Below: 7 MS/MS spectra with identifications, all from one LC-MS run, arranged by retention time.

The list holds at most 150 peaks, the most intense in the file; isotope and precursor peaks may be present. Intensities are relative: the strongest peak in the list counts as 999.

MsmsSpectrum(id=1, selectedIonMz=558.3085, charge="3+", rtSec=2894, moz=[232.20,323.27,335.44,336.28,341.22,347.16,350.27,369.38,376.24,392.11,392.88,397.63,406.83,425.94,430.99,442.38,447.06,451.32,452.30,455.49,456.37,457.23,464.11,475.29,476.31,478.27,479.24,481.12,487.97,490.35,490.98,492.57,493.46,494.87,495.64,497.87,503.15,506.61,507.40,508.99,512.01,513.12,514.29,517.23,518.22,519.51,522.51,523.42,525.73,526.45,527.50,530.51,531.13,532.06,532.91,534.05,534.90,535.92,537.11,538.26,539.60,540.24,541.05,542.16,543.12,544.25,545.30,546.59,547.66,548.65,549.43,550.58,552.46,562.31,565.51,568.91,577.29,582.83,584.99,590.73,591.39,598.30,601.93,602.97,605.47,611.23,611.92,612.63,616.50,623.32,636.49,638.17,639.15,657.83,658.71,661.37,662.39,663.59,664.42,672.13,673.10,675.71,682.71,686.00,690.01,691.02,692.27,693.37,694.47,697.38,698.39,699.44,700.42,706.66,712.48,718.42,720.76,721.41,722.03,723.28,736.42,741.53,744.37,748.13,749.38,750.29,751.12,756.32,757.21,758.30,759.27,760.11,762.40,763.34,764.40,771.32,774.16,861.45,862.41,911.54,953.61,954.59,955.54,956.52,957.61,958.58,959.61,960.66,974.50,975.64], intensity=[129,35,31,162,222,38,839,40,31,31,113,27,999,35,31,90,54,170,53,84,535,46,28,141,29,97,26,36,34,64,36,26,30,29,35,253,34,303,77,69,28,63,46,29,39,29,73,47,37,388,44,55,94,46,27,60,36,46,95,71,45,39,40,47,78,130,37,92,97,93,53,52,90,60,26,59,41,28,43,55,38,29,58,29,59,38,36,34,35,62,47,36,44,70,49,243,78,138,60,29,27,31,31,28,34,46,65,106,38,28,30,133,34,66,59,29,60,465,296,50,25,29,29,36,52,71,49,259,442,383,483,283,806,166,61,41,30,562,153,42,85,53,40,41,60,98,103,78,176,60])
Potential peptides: {"(+304.21)-AVSHLVTWQDGR": "secure, 99%"}
Precursor neutral mass: 1671.904 Da; Order not shown by the fragments: V2-H4, G11-R12
Matched peaks: [(232.20, "y2+"), (347.16, "y3+"), (350.27, "b4++"), (376.24, "b1+"), (406.83, "b5++"), (456.37, "b6++"), (475.29, "y4+"), (476.31, "y4+ 13C"), (497.87, "b7-H2O++"), (506.61, "b7++"), (552.46, "parent-H2O+++"), (661.37, "y5+"), (662.39, "y5+ 13C"), (699.44, "b4+"), (700.42, "b4+ 13C"), (721.41, "b10++"), (762.40, "y6+"), (763.34, "y6+ 13C"), (861.45, "y7+"), (862.41, "y7+ 13C"), (911.54, "b6+"), (974.50, "y8+"), (975.64, "y8+ 13C")]

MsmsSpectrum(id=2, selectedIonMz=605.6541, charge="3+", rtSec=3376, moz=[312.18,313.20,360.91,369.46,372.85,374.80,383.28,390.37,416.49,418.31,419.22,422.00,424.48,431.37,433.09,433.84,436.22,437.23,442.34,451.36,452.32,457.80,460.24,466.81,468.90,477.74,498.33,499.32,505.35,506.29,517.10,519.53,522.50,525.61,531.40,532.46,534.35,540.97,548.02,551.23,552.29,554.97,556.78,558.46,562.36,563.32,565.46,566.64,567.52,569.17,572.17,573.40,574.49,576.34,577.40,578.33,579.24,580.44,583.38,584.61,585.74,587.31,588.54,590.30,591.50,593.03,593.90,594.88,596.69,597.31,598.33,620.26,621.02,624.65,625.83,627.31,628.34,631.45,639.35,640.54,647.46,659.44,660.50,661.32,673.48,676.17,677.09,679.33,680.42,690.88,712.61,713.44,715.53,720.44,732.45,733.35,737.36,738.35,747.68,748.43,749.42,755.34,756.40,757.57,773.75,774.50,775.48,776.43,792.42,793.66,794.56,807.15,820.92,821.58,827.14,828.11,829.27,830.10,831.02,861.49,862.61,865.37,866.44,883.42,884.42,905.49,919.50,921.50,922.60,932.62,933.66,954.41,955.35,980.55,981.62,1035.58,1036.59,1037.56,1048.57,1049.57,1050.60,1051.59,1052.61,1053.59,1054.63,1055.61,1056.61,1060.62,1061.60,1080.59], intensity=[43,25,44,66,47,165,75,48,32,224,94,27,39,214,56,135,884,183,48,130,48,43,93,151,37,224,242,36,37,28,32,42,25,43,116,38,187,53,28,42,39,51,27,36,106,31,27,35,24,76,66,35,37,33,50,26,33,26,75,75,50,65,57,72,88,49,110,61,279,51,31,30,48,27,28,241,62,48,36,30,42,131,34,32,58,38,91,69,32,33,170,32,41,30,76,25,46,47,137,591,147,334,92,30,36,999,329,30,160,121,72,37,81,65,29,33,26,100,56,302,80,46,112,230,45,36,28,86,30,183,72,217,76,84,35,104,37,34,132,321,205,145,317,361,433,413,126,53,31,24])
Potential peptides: {"(+304.21)-LSGWLAQQEDAHR": "secure, 99%"}
Precursor neutral mass: 1813.940 Da; Order not shown by the fragments: none
Matched peaks: [(312.18, "y2+"), (383.28, "y3+"), (418.31, "b1+"), (466.81, "b6++ or y12+++"), (477.74, "y8++"), (498.33, "y4+"), (499.32, "y4+ 13C"), (505.35, "b2+"), (534.35, "a3+ or y9++"), (562.36, "b3+"), (563.32, "b3+ 13C"), (627.31, "y5+"), (628.34, "y5+ 13C"), (659.44, "b9++"), (748.43, "b4+"), (749.42, "b4+ 13C"), (755.34, "y6+"), (756.40, "y6+ 13C"), (820.92, "b12++"), (861.49, "b5+"), (862.61, "b5+ 13C"), (883.42, "y7+"), (884.42, "y7+ 13C"), (932.62, "b6+"), (933.66, "b6+ 13C"), (954.41, "y8+"), (955.35, "y8+ 13C"), (1060.62, "b7+"), (1061.60, "b7+ 13C")]

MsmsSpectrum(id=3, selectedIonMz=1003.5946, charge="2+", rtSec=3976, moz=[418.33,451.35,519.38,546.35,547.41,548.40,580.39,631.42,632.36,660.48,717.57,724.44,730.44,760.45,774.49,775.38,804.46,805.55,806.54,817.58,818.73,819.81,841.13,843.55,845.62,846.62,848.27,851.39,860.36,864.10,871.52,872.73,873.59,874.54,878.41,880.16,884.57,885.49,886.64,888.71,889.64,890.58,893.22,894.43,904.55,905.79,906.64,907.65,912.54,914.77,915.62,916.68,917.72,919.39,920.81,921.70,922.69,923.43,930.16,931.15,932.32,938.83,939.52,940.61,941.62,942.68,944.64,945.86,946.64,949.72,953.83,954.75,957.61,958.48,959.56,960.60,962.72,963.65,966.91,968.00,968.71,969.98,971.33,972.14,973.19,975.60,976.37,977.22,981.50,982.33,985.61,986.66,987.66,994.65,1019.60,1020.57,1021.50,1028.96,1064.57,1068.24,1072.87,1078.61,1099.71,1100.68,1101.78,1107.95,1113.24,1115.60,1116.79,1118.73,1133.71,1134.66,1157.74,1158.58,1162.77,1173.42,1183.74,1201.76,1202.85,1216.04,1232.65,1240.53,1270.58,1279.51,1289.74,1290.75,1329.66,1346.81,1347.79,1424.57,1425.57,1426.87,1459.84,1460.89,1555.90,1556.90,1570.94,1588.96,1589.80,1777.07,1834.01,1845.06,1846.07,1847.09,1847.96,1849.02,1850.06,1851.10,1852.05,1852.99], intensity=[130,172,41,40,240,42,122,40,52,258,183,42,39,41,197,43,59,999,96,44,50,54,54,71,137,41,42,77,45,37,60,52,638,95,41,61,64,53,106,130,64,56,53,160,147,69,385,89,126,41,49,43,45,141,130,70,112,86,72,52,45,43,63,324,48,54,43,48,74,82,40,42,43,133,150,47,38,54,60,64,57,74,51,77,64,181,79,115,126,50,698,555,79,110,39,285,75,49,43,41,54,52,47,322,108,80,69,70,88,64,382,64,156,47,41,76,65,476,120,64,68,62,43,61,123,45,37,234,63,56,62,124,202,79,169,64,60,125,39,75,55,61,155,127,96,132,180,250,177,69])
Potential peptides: {"(+304.21)-LELGGVINTPQEK(+304.21)": "secure, 99%"}
Precursor neutral mass: 2005.175 Da; Order not shown by the fragments: P10-Q11
Matched peaks: [(418.33, "b1+"), (451.35, "y1+"), (519.38, "a2+"), (547.41, "b2+"), (548.40, "b2+ 13C"), (580.39, "y2+"), (660.48, "b3+"), (717.57, "b4+"), (774.49, "b5+"), (775.38, "b5+ 13C"), (805.55, "y4+"), (806.54, "y4+ 13C"), (845.62, "a6+"), (873.59, "b6+"), (874.54, "b6+ 13C"), (906.64, "y5+"), (907.65, "y5+ 13C"), (968.71, "b7-H2O+"), (994.65, "parent-H2O++"), (1020.57, "y6+"), (1021.50, "y6+ 13C"), (1100.68, "b8+"), (1101.78, "b8+ 13C"), (1115.60, "y7-H2O+"), (1133.71, "y7+"), (1134.66, "y7+ 13C"), (1183.74, "b9-H2O+"), (1201.76, "b9+"), (1202.85, "b9+ 13C"), (1289.74, "y9+"), (1290.75, "y9+ 13C"), (1346.81, "y10+"), (1347.79, "y10+ 13C"), (1426.87, "b11+"), (1459.84, "y11+"), (1460.89, "y11+ 13C"), (1555.90, "b12+"), (1556.90, "b12+ 13C"), (1570.94, "y12-H2O+"), (1588.96, "y12+"), (1589.80, "y12+ 13C")]

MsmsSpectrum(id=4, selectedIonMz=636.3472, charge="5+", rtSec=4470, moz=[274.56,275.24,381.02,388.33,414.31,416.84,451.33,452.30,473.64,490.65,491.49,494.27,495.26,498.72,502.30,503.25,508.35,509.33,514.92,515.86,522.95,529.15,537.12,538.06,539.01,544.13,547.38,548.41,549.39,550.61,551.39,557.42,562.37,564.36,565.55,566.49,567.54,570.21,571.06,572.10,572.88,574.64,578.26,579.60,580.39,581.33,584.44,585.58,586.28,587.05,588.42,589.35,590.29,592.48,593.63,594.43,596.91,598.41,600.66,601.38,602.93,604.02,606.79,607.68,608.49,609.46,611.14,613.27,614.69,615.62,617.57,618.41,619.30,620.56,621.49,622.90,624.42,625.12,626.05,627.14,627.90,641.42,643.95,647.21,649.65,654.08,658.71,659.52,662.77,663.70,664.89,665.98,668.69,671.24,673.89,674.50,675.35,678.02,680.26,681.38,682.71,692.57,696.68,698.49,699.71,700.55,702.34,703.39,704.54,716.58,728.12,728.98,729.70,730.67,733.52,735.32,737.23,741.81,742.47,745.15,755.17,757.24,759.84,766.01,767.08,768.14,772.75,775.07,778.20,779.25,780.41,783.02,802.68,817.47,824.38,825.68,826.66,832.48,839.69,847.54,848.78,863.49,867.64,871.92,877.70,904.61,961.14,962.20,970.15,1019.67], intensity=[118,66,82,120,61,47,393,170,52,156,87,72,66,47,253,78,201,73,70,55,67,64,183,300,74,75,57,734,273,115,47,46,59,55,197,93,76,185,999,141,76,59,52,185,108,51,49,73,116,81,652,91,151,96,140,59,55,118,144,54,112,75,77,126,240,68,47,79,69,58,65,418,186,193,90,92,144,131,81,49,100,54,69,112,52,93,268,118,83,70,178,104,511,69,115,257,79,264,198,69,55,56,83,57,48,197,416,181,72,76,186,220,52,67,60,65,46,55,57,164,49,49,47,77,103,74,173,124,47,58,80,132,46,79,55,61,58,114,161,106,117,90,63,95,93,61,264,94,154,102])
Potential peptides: {"(+304.21)-DGLLENQTPEFFQDVC(+57.02)K(+304.21)PK(+304.21)": "secure, 99%"}
Precursor neutral mass: 3176.700 Da; Order not shown by the fragments: D1-L3, L4-E5, N6-Q7, P9-F11, F12-D14, C16-K17
Matched peaks: [(451.33, "y1+"), (538.06, "b7++"), (548.41, "y2+"), (549.39, "y2+ 13C"), (571.06, "y4++"), (588.42, "b8++"), (590.29, "b3+"), (668.69, "y11+++"), (702.34, "y12+++"), (775.07, "b11++"), (832.48, "b5+"), (970.15, "b14++"), (1019.67, "b15++")]

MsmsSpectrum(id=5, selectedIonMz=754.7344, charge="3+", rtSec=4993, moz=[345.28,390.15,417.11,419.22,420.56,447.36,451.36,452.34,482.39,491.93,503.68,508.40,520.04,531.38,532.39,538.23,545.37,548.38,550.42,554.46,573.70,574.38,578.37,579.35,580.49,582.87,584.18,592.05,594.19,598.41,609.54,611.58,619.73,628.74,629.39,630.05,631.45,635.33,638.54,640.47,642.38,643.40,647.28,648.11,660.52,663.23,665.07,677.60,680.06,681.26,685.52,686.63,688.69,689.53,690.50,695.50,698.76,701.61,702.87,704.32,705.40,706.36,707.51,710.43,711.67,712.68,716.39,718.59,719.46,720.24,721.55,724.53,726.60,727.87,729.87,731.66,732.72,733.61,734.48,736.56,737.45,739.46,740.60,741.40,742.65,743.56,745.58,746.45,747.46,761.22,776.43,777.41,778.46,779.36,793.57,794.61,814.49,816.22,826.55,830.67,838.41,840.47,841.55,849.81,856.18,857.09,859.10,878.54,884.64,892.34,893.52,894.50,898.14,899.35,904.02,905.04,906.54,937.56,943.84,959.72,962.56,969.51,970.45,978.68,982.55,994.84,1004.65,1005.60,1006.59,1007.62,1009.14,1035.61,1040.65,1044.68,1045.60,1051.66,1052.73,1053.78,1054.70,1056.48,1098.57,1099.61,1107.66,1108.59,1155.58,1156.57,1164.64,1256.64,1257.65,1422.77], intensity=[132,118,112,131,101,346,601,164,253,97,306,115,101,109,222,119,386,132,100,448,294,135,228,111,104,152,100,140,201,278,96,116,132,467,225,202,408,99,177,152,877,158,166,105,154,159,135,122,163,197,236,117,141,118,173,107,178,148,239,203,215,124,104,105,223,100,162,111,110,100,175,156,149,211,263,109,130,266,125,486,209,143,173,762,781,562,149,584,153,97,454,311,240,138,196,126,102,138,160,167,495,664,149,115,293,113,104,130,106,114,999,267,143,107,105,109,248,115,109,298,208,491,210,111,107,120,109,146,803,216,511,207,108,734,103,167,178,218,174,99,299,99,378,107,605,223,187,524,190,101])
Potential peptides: {"(+304.21)-NLVDFLTGEEVVC(+57.02)HVAR": "secure, 99%"}
Precursor neutral mass: 2261.181 Da; Order not shown by the fragments: none
Matched peaks: [(345.28, "y3+"), (419.22, "b1+"), (482.39, "y4+"), (532.39, "b2+"), (578.37, "y10++"), (582.87, "b8++"), (628.74, "y11++"), (631.45, "b3+"), (642.38, "y5+"), (643.40, "y5+ 13C"), (685.52, "y12++"), (741.40, "y6+"), (746.45, "b4+"), (747.46, "b4+ 13C"), (840.47, "y7+"), (841.55, "y7+ 13C"), (893.52, "b5+"), (894.50, "b5+ 13C"), (959.72, "b14++"), (969.51, "y8+"), (970.45, "y8+ 13C"), (1006.59, "b6+"), (1007.62, "b6+ 13C"), (1009.14, "b15++"), (1044.68, "b16++"), (1098.57, "y9+"), (1099.61, "y9+ 13C"), (1107.66, "b7+"), (1108.59, "b7+ 13C"), (1155.58, "y10+"), (1156.57, "y10+ 13C"), (1164.64, "b8+"), (1256.64, "y11+"), (1257.65, "y11+ 13C"), (1422.77, "b10+")]

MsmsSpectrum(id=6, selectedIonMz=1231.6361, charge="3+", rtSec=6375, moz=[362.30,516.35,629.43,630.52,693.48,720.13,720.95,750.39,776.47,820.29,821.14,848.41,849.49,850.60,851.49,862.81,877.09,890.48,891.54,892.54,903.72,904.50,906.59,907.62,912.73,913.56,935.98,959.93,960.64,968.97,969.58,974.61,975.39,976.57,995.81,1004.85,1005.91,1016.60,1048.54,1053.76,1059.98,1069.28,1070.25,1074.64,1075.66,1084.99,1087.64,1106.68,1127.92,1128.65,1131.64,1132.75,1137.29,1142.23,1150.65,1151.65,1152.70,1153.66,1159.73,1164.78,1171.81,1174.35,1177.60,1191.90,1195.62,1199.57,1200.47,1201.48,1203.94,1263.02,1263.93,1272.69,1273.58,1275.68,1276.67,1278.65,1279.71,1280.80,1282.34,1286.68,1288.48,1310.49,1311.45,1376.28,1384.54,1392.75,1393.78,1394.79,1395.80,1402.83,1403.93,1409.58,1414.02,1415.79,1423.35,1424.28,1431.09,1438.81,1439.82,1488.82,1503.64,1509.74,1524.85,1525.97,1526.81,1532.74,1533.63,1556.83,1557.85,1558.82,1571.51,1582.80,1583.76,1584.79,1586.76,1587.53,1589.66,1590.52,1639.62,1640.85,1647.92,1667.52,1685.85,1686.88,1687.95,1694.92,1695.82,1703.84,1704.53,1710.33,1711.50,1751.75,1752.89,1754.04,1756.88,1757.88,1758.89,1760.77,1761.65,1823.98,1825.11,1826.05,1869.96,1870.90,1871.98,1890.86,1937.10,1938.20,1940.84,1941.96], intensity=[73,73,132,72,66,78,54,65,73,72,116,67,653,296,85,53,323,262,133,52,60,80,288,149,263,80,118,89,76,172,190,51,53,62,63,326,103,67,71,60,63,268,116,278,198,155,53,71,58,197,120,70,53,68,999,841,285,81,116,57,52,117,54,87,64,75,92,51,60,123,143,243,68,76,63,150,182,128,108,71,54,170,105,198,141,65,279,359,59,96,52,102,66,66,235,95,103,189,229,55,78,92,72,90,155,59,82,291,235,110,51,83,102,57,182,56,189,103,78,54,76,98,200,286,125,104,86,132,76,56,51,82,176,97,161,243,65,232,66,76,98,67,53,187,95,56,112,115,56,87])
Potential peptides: {"(+304.21)-GPPPPVGPAGSGYSGGLALAEYDQPYGGFLDILR": "secure, 99%"}
Precursor neutral mass: 3691.886 Da; Order not shown by the fragments: P8-A9, S11-G12, G16-L17, P25-Y26, D31-I32, L33-R34
Matched peaks: [(362.30, "b1+"), (516.35, "y4+"), (629.43, "y5+"), (630.52, "y5+ 13C"), (750.39, "b5+"), (776.47, "y6+"), (849.49, "b6+"), (850.60, "b6+ 13C"), (877.09, "b17++"), (890.48, "y8+"), (891.54, "y8+ 13C"), (906.59, "b7+"), (907.62, "b7+ 13C"), (912.73, "b18++"), (968.97, "b19++"), (1004.85, "b20++"), (1069.28, "b21++"), (1074.64, "b9+"), (1075.66, "b9+ 13C"), (1131.64, "b10+"), (1132.75, "b10+ 13C"), (1150.65, "y10+"), (1151.65, "y10+ 13C"), (1275.68, "b12+"), (1276.67, "b12+ 13C"), (1278.65, "y11+"), (1310.49, "y25++"), (1393.78, "y12+"), (1431.09, "b27++"), (1438.81, "b13+"), (1525.97, "b14+"), (1532.74, "b29++"), (1556.83, "y13+"), (1557.85, "y13+ 13C"), (1582.80, "b15+"), (1589.66, "b30++"), (1685.85, "y14+"), (1703.84, "b32++"), (1752.89, "b17+"), (1754.04, "b17+ 13C"), (1756.88, "y15+"), (1823.98, "b18+"), (1825.11, "b18+ 13C"), (1869.96, "y16+"), (1937.10, "b19+"), (1938.20, "b19+ 13C")]

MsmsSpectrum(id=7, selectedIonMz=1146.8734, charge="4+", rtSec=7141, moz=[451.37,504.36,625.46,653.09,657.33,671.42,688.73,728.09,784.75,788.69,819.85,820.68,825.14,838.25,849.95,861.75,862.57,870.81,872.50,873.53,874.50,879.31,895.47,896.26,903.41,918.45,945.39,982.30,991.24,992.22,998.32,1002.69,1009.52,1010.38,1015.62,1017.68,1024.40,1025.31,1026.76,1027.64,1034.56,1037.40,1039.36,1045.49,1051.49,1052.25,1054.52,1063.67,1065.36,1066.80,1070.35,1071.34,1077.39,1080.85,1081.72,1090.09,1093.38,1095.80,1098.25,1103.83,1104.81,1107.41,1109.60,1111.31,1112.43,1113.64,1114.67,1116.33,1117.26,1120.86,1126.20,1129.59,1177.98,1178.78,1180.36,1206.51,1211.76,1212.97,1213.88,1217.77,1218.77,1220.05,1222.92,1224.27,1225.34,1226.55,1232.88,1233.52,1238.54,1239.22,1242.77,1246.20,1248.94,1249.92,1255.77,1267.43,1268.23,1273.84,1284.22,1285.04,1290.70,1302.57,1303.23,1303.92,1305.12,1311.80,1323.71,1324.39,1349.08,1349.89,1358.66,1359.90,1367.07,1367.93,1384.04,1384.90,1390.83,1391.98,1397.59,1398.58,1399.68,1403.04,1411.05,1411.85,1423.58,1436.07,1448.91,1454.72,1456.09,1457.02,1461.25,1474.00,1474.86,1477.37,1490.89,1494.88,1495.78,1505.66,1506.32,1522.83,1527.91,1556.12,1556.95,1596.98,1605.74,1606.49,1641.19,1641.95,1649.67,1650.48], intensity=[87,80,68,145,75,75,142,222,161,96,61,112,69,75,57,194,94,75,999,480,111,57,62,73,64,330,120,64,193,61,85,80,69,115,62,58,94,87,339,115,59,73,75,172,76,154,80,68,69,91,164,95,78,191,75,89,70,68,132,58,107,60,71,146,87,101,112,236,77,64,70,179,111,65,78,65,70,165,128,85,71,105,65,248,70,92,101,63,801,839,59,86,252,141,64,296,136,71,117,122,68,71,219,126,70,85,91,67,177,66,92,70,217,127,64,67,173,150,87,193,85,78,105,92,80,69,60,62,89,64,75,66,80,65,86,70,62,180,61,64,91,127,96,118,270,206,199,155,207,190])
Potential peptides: {"(+304.21)-QVHDEEVAELLATLQASSQAAAEVDVTVAK(+304.21)PDLTSALR": "secure, 99%"}
Precursor neutral mass: 4583.464 Da; Order not shown by the fragments: Q1-L10, L11-A12, T13-L14, V28-A29, P31-R38
Matched peaks: [(504.36, "a2+"), (653.09, "y9++"), (728.09, "b10++"), (788.69, "y12++"), (872.50, "y8+"), (873.53, "y8+ 13C"), (991.24, "b15++"), (1026.76, "b16++"), (1070.35, "b17++"), (1080.85, "y18++"), (1113.64, "b18++ or a7+"), (1116.33, "y19++"), (1177.98, "b19++"), (1180.36, "y20++"), (1238.54, "b30+++"), (1248.94, "b21++"), (1267.43, "y22++"), (1284.22, "b22++"), (1323.71, "b9-H2O+"), (1349.08, "b23++"), (1367.07, "y24++"), (1398.58, "b24++"), (1454.72, "b10+"), (1456.09, "b25++"), (1474.00, "y26++"), (1474.86, "y11+"), (1505.66, "b26++"), (1556.12, "b27++"), (1641.19, "b29++")]

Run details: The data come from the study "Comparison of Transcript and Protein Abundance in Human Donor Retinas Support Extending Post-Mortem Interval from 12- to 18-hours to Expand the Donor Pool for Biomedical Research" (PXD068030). In terms of species, the sample is from Homo sapiens. Protein digestion was performed with trypsin. Setup: Orbitrap Eclipse, CID. The fragment scans are low resolution (about ±0.5 m/z).